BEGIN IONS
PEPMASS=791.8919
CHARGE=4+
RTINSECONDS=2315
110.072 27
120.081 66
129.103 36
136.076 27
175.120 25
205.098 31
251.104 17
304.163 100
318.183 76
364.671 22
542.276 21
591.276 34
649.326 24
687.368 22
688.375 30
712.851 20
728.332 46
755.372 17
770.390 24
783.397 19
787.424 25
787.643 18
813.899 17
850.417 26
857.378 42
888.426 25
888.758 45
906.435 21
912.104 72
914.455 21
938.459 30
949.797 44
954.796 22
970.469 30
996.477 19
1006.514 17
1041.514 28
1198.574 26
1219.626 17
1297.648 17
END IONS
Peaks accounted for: 175.120 -> y_1 +R | 304.163 -> y_2 +E | 591.276 -> y_5 +ATD | 728.332 -> y_6 +H | 364.671 -> y_6 2+ | 857.378 -> y_7 +E | 970.469 -> y_8 +L | 542.276 -> y_9 2+ +I | 1198.574 -> y_10 +D | 1297.648 -> y_11 +V | 649.326 -> y_11 2+ | 770.390 -> y_13 2+ +EI | 813.899 -> y_14 2+ +S | 914.455 -> y_16 2+ +SN | 888.426 -> y_23 3+ | 912.104 -> y_24 3+ +A | 949.797 -> y_25 3+ +I | 205.098 -> b_2 +FG | 318.183 -> b_3 +I | 712.851 -> b_13 2+ | 1041.514 -> b_19 2+ | 787.643 -> precursor-NH3 4+ | 251.104 -> internal-YS | 110.072 -> imm. H | 120.081 -> imm. F | 136.076 -> imm. Y | 888.758 -> y_23 3+ iso1
Candidate sequences:
#1 FGIIADGKDKEYSNSEIVDILEHATDER, weak
#2 FGLIADGKDKEYSNSEIVDILEHATDER, weak
Neutral mass: 3163.538 Da

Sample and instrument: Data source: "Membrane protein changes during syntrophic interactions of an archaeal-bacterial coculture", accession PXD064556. Species in the dataset: Nitratidesulfovibrio vulgaris str. Hildenborough and Methanococcus maripaludis S2. Experimental condition: material: whole cells; medium: CCMA medium, anaerobic, 37 °C; time: stationary phase. The digestion used trypsin. Precursors were fragmented using HCD; instrument: Orbitrap Exploris 480.